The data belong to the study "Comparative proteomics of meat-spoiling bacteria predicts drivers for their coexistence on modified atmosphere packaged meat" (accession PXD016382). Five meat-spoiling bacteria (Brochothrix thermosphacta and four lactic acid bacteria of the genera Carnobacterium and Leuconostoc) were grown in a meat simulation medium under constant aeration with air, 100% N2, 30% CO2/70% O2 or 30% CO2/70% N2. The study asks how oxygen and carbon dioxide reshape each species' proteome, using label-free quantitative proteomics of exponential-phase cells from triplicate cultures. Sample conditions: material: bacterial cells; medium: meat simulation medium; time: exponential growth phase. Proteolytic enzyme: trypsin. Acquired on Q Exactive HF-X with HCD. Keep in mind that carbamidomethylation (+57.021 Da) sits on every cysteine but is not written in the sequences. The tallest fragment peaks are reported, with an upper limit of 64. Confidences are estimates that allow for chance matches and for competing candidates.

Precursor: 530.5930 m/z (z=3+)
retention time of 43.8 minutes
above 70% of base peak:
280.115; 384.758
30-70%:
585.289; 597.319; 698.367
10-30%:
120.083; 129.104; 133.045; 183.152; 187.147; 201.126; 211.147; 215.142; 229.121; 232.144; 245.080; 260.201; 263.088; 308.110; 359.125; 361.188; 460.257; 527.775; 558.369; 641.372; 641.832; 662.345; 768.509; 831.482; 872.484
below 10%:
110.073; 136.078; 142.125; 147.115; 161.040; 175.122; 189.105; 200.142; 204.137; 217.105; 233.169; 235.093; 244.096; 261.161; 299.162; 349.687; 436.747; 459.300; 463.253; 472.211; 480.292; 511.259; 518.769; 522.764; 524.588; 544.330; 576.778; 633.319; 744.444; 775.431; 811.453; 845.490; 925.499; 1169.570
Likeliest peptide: CFIDENITHVEGR (prob. 99%)
Modifications: only the fixed ones
Precursor error: +16.8 ppm
From protein: Ribosome-binding ATPase YchF (engD, A0A1D2KFK5)
Taxon: Brochothrix thermosphacta
Residues whose order the peaks leave open: C1-F2
Peak labels: 110.073 H immonium; 120.083 F immonium; 133.045 a1; 175.122 y1; 187.147 internal IT-CO; 201.126 internal ID-CO; 215.142 internal IT; 229.121 internal ID; 232.144 y2; 244.096 internal EN; 245.080 internal DE; 280.115 a2; 299.162 y5^2; 308.110 b2; 349.687 y6^2; 359.125 internal DEN; 361.188 y3; 460.257 y4; 463.253 y8^2; 472.211 internal IDEN; 518.769 y9-H2O^2; 524.588 p-H2O^3; 527.775 y9^2; 576.778 y10-NH3^2; 585.289 y10^2; 597.319 y5; 633.319 y11-NH3^2; 641.832 y11^2; 698.367 y6; 811.453 y7; 925.499 y8; 1169.570 y10